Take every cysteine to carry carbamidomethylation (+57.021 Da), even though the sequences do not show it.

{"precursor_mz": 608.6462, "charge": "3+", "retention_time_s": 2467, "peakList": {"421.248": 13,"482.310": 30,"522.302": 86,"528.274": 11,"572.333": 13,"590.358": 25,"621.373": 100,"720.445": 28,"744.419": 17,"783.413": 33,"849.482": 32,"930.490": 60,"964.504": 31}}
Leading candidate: LAQSMSELDEVVTVFR
Conf.: fairly high
PTMs: none
Cleavages seen: 6 of 15
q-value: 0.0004
Precursor neutral mass: 1822.917 Da
Order not fixed by the main ion series: L1-L8, V14-R16
Annotated peaks: 421.248 is y3 +VFR; 522.302 is y4 +T; 621.373 is y5 +V; 720.445 is y6 +V; 849.482 is y7 +E; 964.504 is y8 +D

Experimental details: The biological material was derived from Arabidopsis thaliana. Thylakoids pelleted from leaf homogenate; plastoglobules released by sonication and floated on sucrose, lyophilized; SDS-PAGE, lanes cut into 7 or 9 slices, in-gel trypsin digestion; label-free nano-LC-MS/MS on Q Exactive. The proteins underwent trypsin digestion. MS instrument: Q Exactive.